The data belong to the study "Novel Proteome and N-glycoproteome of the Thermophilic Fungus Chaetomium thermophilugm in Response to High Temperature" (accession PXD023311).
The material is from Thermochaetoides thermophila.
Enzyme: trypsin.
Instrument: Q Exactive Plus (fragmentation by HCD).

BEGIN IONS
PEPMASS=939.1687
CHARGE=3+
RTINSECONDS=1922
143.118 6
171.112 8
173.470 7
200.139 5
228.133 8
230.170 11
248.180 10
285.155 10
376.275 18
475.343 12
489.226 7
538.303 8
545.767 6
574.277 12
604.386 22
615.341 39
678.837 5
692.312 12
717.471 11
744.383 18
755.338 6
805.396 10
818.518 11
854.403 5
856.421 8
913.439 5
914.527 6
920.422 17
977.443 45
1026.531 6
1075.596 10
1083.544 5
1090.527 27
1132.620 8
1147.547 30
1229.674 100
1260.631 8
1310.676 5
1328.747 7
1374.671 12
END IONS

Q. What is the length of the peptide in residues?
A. Its length is 22 residues.

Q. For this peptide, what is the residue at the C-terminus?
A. Residue: lysine (K).

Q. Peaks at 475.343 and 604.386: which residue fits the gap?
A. The interval measures 129.043 and matches glutamate (E), residue mass 129.043.

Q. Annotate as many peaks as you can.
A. 1229.674 y9; 977.443 b7; 615.341 y9^2; 1147.547 b9; 1090.527 b8; 604.386 y3; 376.275 y1; 920.422 b6; 475.343 y2; 1374.671 b11; 692.312 b4; 818.518 y5; 717.471 y4; 230.170 tag ion; 805.396 b5; 285.155 internal GLN; 1075.596 y7; 856.421 b6-CH4SO; 538.303 y7^2; 228.133 internal LN; 1132.620 y8; 1260.631 b10; 171.112 internal GI; 1328.747 y10; 1026.531 b8-CH4SO; 143.118 internal GI-CO; 913.439 b7-CH4SO; 1310.676 b11-CH4SO; 1083.544 b9-CH4SO; 200.139 internal LN-CO

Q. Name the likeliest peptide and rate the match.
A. [+229.1629]-GM[+15.9949]EELDGIGLNIVPGPC[+57.0215]TIEVK[+229.1629] - 99%